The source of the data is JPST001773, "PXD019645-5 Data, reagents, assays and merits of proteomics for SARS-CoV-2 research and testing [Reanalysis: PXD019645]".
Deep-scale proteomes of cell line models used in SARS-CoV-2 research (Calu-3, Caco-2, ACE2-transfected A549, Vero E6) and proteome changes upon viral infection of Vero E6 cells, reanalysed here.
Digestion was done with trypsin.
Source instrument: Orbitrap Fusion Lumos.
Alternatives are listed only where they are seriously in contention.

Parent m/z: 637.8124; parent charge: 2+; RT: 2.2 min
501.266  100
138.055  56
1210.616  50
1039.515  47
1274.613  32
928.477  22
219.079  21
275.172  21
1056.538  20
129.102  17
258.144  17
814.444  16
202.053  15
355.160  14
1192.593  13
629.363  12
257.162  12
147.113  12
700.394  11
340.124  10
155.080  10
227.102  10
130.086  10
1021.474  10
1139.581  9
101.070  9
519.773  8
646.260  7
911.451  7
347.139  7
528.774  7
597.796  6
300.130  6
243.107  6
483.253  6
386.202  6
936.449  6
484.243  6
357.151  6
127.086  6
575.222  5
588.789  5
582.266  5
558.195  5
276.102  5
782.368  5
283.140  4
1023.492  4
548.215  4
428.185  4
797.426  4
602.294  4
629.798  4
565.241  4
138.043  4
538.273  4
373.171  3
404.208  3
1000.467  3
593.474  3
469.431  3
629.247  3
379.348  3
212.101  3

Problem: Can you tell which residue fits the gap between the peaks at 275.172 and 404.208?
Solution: Between the peaks lies a gap of 129.036, matching glutamate (E), for which the residue mass is 129.043.

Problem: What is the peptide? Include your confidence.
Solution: {"AM[Oxidation]QNNAKPEQK": 0.99}

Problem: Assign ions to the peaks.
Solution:
- 101.070: Imm-Q
- 129.102: y1-H2O
- 130.086: y1-NH3
- 147.113: y1
- 155.080: b2-CH4SO
- 219.079: b2
- 227.102: internal PE
- 243.107: internal QN
- 257.162: y2-H2O
- 258.144: y2-NH3
- 275.172: y2
- 276.102: internal M[Oxidation]Q
- 283.140: b3-CH4SO
- 300.130: internal NNA
- 347.139: b3
- 355.160: internal PEQ
- 357.151: internal QNN
- 386.202: y3-H2O
- 404.208: y3
- 428.185: internal QNNA
- 483.253: y4-H2O
- 484.243: y4-NH3
- 501.266: y4
- 519.773: y9-H2O^2
- 528.774: y9^2
- 558.195: b5-NH3
- 575.222: b5
- 582.266: b6-CH4SO
- 602.294: y10^2
- 629.247: b6-NH3
- 629.363: y5
- 646.260: b6
- 700.394: y6
- 797.426: y7-NH3
- 814.444: y7
- 911.451: y8-NH3
- 928.477: y8
- 936.449: b9-CH4SO
- 1000.467: b9
- 1039.515: y9-NH3
- 1056.538: y9
- 1139.581: y10-CH4SO
- 1274.613: precursor

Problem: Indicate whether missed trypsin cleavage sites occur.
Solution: None present.